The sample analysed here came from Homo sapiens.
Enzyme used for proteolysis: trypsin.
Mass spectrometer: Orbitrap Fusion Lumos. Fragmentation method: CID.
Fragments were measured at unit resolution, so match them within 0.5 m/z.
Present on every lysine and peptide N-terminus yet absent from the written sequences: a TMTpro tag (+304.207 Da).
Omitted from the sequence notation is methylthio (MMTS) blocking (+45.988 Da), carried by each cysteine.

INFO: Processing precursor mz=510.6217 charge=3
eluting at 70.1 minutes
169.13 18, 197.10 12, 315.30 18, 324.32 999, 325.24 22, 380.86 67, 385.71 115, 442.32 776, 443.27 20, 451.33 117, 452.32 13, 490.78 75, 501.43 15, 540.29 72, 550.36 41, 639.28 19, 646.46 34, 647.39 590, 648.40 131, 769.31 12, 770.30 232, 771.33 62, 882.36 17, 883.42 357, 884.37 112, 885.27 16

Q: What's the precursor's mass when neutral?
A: It is 1528.843 Da, since (m/z − 1.00728) × 3 gives that value.

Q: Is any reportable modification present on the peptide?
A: Negative.

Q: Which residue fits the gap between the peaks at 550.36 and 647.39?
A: It works out to 97.03, which fits proline (P) (residue mass 97.05).

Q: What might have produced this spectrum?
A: GGCAMLPVK
Probability: 0.99

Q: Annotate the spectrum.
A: 324.32 = y3^2+; 380.86 = y4^2+; 385.71 = b5^2+; 442.32 = b6^2+; 451.33 = y1; 452.32 = y1 iso1; 490.78 = b7^2+; 550.36 = y2; 639.28 = b4; 647.39 = y3; 648.40 = y3 iso1; 770.30 = b5; 771.33 = b5 iso1; 883.42 = b6; 884.37 = b6 iso1

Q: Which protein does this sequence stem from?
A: ALK tyrosine kinase receptor (ALK, Q9UM73), residues 1286 to 1294.

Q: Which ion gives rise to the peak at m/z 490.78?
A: The peak at m/z 490.78 is b7^2+: the first 7 residues (GGCAMLP), charge 2+.

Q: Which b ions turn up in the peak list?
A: b4, b5, b6 and b7.